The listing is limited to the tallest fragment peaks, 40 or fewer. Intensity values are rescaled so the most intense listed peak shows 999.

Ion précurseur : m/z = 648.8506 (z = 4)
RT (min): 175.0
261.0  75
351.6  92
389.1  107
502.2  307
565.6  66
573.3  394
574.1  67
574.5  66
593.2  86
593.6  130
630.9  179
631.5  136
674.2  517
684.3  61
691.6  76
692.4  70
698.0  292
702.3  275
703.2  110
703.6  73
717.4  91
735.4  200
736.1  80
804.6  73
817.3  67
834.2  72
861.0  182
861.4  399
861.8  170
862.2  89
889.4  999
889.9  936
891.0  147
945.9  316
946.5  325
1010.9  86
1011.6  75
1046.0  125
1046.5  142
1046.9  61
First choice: IYTLTLAPSLDSATITPQIYPEGK (confidence 0.60)
Precursor neutral mass: 2591.373 Da
Ion assignments:
- y5, 593.2
- y10(2+), 573.3
- b13(2+), 674.2

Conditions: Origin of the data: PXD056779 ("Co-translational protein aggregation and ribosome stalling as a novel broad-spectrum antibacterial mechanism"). Source organism: Escherichia coli. Conditions of this sample: material: cells. The proteins had been digested by trypsin. Spectra were acquired on LTQ Orbitrap Elite. Fragments were measured at unit resolution, so match them within 0.5 m/z.